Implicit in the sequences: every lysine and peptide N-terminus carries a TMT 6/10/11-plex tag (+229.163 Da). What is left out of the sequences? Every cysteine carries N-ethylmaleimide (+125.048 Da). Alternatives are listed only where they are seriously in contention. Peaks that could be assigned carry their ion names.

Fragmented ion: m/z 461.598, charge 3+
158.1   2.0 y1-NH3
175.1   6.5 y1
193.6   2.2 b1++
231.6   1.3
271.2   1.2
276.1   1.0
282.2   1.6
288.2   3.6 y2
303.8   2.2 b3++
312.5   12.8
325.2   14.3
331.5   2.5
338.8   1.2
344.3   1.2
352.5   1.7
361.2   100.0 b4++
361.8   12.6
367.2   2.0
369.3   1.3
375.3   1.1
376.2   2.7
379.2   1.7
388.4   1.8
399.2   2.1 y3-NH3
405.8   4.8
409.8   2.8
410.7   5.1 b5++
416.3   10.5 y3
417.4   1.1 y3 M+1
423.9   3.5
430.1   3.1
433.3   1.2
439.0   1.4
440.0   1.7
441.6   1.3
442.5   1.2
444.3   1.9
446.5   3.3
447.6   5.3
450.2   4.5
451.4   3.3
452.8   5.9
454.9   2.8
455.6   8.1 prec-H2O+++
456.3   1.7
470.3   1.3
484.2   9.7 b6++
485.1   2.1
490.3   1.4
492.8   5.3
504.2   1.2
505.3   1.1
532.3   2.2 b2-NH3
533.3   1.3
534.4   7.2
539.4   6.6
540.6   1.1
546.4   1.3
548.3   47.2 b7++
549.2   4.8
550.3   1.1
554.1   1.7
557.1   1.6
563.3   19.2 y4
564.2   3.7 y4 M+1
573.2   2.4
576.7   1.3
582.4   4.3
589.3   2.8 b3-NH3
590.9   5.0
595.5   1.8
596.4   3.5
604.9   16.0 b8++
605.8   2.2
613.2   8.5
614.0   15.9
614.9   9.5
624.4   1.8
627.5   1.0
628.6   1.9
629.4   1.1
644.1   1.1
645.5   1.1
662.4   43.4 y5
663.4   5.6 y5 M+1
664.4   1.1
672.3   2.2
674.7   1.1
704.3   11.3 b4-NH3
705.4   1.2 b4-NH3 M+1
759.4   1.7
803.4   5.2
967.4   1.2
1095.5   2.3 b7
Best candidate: RYGDVFQIR
ID confidence: 99%
PTMs: only the fixed ones
Calculated mass: 1381.7669 Da
Taxon: Mus musculus
Observed mass: 1381.772 Da
Order taken from the database: Y2-G3

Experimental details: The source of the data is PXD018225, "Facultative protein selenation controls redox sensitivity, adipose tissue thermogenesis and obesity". Species sampled: Mus musculus. Digestion enzyme: trypsin. The instrument was LTQ Orbitrap Velos, and the fragmentation method was CID. Fragment m/z values are accurate only to about 0.5.